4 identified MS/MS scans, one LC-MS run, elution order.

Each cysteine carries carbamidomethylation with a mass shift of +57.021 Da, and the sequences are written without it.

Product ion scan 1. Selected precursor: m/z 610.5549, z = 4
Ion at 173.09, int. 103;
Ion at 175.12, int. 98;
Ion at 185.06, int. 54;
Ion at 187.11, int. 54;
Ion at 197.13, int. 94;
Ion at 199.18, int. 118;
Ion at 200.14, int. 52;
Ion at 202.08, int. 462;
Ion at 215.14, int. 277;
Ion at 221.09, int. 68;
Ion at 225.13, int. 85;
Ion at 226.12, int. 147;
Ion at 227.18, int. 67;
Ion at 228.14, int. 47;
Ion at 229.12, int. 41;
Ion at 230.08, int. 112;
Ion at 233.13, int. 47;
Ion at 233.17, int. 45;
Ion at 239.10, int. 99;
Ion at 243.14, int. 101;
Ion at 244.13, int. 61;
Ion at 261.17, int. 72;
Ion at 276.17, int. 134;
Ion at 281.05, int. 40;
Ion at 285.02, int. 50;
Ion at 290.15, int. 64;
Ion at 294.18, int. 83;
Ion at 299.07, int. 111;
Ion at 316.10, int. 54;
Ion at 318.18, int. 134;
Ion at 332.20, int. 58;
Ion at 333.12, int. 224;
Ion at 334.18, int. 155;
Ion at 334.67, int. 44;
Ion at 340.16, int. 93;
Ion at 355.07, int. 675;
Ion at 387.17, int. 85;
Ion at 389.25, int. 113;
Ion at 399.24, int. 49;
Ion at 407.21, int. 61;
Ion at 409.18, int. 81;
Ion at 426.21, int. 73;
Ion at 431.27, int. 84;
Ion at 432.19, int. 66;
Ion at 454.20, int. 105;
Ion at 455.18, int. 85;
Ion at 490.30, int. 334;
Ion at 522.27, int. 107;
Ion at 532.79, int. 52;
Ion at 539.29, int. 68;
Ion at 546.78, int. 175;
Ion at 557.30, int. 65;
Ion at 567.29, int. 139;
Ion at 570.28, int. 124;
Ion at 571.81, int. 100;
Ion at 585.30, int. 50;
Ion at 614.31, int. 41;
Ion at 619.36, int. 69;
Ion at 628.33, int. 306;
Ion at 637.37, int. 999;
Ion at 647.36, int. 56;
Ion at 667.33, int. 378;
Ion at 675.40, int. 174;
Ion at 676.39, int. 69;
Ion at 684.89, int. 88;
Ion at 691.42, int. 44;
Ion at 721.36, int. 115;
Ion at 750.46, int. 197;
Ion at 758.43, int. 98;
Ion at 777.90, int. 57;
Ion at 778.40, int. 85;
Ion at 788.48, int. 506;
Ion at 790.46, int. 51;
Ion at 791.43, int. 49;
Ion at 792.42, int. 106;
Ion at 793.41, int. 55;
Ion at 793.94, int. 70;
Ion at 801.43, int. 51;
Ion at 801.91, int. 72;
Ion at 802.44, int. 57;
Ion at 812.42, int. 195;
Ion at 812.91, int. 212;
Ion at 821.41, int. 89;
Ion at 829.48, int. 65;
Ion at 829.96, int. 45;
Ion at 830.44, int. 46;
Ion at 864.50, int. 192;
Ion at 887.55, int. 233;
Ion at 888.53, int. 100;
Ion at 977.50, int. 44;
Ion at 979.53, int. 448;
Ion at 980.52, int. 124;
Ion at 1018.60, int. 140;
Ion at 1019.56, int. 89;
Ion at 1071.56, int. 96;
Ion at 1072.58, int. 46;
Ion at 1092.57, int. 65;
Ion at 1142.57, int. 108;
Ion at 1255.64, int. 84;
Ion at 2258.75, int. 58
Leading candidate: RLEIEAENHYWLSMPYMTR
Assignment confidence: 90%
Not ruled out: none found
Fragment ions: y5 = 667.33, b13-NH3^2 = 812.91, b13-H2O^2 = 812.42, b9^2 = 546.78, y2 = 276.17, y4 = 570.28, b11^2 = 721.36, y1 = 175.12, b13^2 = 821.41, b12^2 13C = 778.40, b9 = 1092.57, y3 = 407.21, b12^2 = 777.90, b3 = 399.24

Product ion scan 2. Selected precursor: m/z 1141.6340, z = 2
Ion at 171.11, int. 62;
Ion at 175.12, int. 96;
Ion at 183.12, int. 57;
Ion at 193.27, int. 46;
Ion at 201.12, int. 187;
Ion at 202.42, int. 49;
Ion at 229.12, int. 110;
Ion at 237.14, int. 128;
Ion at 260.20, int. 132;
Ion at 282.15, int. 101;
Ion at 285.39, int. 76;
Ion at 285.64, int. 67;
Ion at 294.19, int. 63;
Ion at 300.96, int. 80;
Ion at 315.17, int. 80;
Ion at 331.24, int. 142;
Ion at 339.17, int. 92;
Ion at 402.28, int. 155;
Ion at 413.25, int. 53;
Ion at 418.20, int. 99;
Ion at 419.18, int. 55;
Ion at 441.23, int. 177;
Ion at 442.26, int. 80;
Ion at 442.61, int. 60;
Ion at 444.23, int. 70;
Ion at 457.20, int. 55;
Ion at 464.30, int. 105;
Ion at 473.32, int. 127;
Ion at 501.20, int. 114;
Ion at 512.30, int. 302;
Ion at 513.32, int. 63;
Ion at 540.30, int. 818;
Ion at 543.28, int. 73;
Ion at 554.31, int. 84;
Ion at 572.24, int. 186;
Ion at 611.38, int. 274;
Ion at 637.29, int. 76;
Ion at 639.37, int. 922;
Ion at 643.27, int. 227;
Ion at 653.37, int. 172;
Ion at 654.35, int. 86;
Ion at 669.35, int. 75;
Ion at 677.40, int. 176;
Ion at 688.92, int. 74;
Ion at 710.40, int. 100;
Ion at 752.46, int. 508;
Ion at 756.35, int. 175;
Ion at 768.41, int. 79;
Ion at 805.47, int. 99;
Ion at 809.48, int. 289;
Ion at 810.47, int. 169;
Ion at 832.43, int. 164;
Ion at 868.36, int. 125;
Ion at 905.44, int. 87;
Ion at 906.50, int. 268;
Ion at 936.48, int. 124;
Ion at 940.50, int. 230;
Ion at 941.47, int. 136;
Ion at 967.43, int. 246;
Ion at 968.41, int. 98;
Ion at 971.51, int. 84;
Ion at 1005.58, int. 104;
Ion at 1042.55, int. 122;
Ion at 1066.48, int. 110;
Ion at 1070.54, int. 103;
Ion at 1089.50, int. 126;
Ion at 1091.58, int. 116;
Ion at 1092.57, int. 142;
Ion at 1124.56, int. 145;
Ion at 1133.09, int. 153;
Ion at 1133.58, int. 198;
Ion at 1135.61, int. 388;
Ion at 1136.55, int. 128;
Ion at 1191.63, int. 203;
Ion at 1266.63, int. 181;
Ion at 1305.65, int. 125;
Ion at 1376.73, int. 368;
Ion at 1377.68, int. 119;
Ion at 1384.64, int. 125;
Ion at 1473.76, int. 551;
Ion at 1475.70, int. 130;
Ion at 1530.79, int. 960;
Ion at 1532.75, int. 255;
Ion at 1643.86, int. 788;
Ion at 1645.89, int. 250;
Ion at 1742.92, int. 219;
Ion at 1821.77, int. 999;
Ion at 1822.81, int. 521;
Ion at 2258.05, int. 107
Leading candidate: VVGFHVLGPNAGEVTQGFAAALK
Assignment confidence: 99%
Not ruled out: none found
Fragment ions: y16 = 1530.79, b6 = 639.37, b5 = 540.30, y17 = 1643.86, y15 = 1473.76, b14 = 1376.73, b8 = 809.48, y9 = 906.50, y19^2 = 940.50, y18 = 1742.92, y12 = 1191.63, y7 = 677.40, y4 = 402.28, prec-NH3^2 = 1133.09, y3 = 331.24, y21^2 = 1042.55, b11 = 1091.58, y10 = 1005.58

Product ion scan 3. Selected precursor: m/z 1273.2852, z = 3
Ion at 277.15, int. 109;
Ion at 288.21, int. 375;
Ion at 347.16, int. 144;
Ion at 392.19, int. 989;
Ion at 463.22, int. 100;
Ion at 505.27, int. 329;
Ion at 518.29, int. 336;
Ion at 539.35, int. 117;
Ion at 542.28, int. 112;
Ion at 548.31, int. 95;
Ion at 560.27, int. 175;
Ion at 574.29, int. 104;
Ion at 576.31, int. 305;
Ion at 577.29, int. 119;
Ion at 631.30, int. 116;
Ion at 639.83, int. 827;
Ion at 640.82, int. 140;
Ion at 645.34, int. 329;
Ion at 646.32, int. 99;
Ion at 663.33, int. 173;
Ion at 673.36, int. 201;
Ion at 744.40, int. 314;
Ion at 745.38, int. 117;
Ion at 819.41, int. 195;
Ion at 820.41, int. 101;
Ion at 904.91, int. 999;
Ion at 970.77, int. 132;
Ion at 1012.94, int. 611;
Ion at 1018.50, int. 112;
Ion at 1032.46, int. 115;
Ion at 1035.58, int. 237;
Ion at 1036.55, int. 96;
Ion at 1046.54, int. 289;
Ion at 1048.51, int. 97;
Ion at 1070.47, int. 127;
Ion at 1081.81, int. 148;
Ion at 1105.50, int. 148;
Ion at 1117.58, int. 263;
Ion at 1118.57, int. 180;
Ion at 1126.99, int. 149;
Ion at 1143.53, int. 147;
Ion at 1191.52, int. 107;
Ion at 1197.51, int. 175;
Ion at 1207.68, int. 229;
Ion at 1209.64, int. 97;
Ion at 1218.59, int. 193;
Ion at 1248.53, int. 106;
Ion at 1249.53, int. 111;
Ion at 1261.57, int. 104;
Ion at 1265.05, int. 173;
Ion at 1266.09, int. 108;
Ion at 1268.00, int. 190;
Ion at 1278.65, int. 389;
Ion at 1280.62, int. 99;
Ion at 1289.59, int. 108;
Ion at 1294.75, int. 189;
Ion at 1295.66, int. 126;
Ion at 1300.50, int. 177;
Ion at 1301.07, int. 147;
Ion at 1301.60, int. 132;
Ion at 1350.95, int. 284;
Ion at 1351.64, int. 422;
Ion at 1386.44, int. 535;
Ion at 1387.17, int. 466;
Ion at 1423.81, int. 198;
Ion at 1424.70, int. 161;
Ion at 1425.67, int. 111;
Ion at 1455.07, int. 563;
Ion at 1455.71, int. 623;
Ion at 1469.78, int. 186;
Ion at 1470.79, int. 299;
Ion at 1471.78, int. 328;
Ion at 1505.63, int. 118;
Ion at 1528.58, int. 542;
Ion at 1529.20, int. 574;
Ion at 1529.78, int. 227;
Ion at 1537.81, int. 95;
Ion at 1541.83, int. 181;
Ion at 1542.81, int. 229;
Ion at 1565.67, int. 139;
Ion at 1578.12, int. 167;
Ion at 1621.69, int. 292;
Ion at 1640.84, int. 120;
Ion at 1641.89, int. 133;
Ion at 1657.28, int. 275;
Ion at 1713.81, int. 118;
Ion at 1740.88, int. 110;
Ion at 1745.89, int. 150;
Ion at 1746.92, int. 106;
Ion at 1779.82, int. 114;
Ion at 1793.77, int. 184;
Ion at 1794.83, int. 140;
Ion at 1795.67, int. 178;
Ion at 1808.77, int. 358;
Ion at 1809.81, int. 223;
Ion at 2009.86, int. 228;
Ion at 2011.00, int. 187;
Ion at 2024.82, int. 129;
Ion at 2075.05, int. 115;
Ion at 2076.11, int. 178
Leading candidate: DLYLASVFHATAFELDTDGNPFDQDIYGREELR
Assignment confidence: 90%
Not ruled out: none found
Fragment ions: b3 = 392.19, y10^2 = 639.83, y10 = 1278.65, y2 = 288.21, y8^2 = 518.29, b4 = 505.27, b12^2 = 645.34, b7-H2O = 744.40, b5 = 576.31, b9 = 1046.54, y29^2 = 1657.28, b10 = 1117.58, y8 = 1035.58, y13^2 = 819.41, b6 = 663.33, y18^2 = 1070.47, y30^2 = 1713.81, y10-NH3^2 = 631.30, b23-H2O^2 = 1261.57, a5 = 548.31

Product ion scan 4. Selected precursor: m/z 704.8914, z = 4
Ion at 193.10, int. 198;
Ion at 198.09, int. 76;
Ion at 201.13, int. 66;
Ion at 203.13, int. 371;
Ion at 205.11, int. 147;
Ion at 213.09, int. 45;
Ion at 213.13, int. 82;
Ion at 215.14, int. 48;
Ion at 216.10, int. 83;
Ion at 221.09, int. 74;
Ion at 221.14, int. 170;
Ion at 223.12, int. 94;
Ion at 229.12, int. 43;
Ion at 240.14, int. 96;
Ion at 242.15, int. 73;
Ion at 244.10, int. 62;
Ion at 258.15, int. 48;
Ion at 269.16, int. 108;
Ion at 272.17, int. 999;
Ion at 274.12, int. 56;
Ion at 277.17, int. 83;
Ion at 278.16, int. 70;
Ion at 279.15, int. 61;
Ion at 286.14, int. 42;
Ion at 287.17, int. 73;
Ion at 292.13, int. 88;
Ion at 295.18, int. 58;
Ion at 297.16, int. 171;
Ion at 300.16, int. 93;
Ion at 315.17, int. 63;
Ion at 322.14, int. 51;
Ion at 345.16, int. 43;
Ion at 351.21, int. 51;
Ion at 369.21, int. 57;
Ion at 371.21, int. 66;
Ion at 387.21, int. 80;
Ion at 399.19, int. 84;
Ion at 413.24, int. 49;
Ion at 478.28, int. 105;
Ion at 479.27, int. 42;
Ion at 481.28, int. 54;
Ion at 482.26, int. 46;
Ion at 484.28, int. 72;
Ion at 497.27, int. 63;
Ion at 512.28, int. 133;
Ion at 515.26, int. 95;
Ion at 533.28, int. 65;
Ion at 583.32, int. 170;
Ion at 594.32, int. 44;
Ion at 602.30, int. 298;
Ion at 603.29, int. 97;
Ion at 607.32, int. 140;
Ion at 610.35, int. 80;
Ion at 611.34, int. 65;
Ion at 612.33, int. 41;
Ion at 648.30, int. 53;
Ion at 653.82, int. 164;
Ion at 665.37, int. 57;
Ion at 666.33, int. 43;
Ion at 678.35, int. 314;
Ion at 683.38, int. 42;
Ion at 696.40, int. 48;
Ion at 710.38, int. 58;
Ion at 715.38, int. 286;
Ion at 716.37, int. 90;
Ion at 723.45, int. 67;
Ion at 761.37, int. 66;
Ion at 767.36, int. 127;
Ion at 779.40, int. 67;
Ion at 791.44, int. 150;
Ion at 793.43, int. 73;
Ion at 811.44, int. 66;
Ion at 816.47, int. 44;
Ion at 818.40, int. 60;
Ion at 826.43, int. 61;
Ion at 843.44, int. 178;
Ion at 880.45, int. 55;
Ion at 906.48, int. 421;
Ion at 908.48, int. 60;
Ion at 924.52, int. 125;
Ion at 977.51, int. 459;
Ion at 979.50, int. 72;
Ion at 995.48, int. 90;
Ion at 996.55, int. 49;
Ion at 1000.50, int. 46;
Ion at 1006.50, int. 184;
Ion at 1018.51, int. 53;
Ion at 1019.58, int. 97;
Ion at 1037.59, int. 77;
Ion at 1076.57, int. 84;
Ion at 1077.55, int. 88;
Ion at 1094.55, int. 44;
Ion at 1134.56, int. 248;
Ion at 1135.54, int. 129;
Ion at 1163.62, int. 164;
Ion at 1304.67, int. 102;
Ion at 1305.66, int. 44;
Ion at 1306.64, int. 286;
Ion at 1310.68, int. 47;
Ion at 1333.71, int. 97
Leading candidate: AGSVPSLAAGLLFGSLAGLGAYQLSQDPR
Assignment confidence: 99%
Not ruled out: none found
Fragment ions: y2 = 272.17, y5 = 602.30, y6 = 715.38, y10 = 1134.56, y8 = 1006.50, y7 = 843.44, b4-H2O = 297.16, b11 = 924.52, y12 = 1304.67, b12-H2O = 1019.58, int GSL-H2O = 240.14, y4 = 515.26, int FGS = 292.13, y9 = 1077.55, b3 = 216.10, y3 = 387.21, b3-H2O = 198.09, a4 = 287.17, b10-H2O = 793.43, int AGL = 242.15, b10 = 811.44, b4 = 315.17, y7-NH3 = 826.43, int PSLA = 369.21, b8-H2O = 665.37, int FGS-H2O = 274.12, int GSL = 258.15, b8 = 683.38, b7 = 612.33

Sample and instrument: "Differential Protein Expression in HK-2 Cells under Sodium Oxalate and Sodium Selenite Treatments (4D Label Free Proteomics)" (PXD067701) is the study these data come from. The sample analysed here came from Homo sapiens. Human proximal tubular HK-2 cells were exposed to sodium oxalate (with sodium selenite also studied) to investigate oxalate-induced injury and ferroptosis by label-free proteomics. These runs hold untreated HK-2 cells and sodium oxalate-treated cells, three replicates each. Digest: trypsin. Fragmentation by HCD; spectra measured on Q Exactive.